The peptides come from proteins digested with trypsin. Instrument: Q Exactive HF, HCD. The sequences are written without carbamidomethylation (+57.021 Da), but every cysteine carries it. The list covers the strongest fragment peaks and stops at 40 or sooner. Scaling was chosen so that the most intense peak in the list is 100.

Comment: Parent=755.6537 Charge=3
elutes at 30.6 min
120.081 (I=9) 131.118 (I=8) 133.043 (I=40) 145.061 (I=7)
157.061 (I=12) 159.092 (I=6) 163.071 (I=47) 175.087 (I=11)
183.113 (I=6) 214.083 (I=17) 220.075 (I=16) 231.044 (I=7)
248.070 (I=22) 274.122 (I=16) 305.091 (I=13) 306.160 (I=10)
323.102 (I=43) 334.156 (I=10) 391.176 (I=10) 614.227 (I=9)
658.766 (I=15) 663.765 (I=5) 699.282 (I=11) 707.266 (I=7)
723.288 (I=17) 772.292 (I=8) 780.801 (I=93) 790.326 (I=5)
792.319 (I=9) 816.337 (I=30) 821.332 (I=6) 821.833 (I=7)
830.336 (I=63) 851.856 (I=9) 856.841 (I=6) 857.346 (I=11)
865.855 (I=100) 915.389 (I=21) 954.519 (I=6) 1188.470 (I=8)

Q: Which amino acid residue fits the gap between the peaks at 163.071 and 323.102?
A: A gap of 160.031 fits cysteine (C) with carbamidomethylation, residue mass 160.031.

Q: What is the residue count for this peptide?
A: Its length is 19 residues.

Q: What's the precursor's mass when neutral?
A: Taking the proton mass 1.00728 off the m/z and then multiplying by 3 gives 2263.939 Da.

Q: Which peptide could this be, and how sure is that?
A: FWGFHDCTHQEDVAVICSG
Est. probability: 99%

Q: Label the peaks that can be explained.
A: 865.855 = b14++; 780.801 = b12++; 830.336 = b13++; 163.071 = y2; 323.102 = y3; 133.043 = imm. C(cam); 248.070 = int(CS); 915.389 = b15++; 723.288 = b11++; 220.075 = int(CS-CO); 274.122 = int(IC); 658.766 = b10++; 305.091 = y3-H2O; 857.346 = b14-NH3++; 334.156 = b2; 306.160 = a2; 391.176 = b3; 120.081 = imm. F; 1188.470 = b9; 772.292 = b12-NH3++; 821.833 = b13-H2O++ isotope; 145.061 = y2-H2O; 856.841 = b14-H2O++; 821.332 = b13-H2O++; 159.092 = imm. W; 790.326 = b6